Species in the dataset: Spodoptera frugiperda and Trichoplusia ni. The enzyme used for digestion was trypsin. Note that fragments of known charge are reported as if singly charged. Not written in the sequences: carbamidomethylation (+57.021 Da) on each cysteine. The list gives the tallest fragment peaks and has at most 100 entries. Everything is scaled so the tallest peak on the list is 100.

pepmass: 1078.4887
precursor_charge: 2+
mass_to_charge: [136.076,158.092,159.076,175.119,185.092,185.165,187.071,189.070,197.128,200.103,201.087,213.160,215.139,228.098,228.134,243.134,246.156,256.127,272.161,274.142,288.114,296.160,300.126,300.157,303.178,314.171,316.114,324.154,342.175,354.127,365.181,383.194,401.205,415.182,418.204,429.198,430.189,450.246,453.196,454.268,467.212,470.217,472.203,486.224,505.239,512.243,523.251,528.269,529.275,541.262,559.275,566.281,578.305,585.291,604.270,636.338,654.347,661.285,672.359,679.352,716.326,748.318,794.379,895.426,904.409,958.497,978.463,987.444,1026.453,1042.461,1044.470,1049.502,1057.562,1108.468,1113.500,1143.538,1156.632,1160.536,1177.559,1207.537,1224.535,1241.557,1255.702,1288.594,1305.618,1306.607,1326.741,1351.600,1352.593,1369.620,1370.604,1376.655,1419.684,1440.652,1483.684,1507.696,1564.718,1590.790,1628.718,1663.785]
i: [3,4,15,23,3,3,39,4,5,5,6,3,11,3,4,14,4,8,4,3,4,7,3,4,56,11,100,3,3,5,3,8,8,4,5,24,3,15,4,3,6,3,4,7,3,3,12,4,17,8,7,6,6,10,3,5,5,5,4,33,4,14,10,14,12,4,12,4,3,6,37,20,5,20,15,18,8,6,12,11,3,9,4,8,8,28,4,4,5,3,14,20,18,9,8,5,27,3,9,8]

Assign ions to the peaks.
m/z 175.119: y1
m/z 246.156: y2
m/z 303.178: y3
m/z 450.246: y4
m/z 578.305: y5
m/z 679.352: y6
m/z 794.379: y7
m/z 895.426: y8
m/z 1042.461: y9
m/z 1113.500: y10
m/z 1241.557: y11
m/z 1369.620: y12
m/z 1440.652: y13
m/z 1628.718: y15
m/z 187.071: b2
m/z 316.114: b3
m/z 429.198: b4
m/z 528.269: b5
m/z 585.291: b6
m/z 716.326: b7
m/z 158.092: y1-NH3
m/z 978.463: y9-CH4SO
m/z 1049.502: y10-CH4SO
m/z 1177.559: y11-CH4SO
m/z 1224.535: y11-NH3
m/z 1305.618: y12-CH4SO
m/z 1351.600: y12-H2O
m/z 1352.593: y12-NH3
m/z 1376.655: y13-CH4SO
m/z 1507.696: y14-CH4SO
m/z 1564.718: y15-CH4SO
m/z 1663.785: y16-CH4SO
m/z 1026.453: b10-NH3
m/z 159.076: a2
m/z 401.205: a4
m/z 185.165: int(IV-CO)
m/z 189.070: int(GM)
m/z 200.103: int(AQ)
m/z 201.087: int(AE)
m/z 213.160: int(IV)
m/z 215.139: int(EI-CO)
m/z 243.134: int(EI)
m/z 296.160: int(AEI-H2O)
m/z 314.171: int(AEI)

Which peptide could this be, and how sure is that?
DAEIVGMAQQAM[+15.9949]TDTQFGAR
P(correct): 99%

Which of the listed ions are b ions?
b2, b3, b4, b5, b6 and b7.

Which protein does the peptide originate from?
LOW QUALITY PROTEIN: myosin heavy chain, non-muscle (LOC118264677, A0A9R0E7Q1, Spodoptera frugiperda), residues 622 to 641 (shared; other genes: 2).